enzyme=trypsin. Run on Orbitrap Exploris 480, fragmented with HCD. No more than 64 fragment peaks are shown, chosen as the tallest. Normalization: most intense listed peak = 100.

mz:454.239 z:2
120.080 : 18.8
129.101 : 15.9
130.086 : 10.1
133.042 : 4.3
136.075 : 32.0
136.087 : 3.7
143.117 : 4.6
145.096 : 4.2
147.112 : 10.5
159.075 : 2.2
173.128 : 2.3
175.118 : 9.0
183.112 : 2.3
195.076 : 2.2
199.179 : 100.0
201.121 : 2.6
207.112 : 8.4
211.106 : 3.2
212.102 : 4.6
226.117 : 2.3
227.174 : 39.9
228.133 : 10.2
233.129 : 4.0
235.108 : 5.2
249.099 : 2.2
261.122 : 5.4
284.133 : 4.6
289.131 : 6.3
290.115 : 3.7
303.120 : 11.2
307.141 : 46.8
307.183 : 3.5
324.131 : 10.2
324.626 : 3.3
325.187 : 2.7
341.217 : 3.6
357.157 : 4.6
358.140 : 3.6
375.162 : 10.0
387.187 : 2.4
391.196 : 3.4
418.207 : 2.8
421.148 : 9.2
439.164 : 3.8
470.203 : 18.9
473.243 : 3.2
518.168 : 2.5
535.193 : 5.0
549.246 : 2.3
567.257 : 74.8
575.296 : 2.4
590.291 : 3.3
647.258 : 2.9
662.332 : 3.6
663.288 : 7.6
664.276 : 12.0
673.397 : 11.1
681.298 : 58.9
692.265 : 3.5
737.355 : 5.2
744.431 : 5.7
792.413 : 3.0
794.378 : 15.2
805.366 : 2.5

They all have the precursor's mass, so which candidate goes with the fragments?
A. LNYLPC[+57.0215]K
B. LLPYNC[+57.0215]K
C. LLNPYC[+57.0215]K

C (LLNPYC[+57.0215]K). Matched b and y ions per candidate: 5 for A, 5 for B and 9 for C.

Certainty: 0.99
Assignments:
y1-H2O	129.101
y1-NH3	130.086
C(cam) immonium	133.042
Y immonium	136.075
y1	147.112
a2	199.179
int(NP)	212.102
b2	227.174
int(LN)	228.133
int(PY-CO)	233.129
int(PY)	261.122
y4^2+	284.133
y2-H2O	289.131
y2-NH3	290.115
y2	307.141
int(LNP)	325.187
b3	341.217
int(NPY)	375.162
y3	470.203
int(NPYC[+57.0215])	535.193
y4-H2O	549.246
y4	567.257
y5-NH3	664.276
y5	681.298
y6	794.378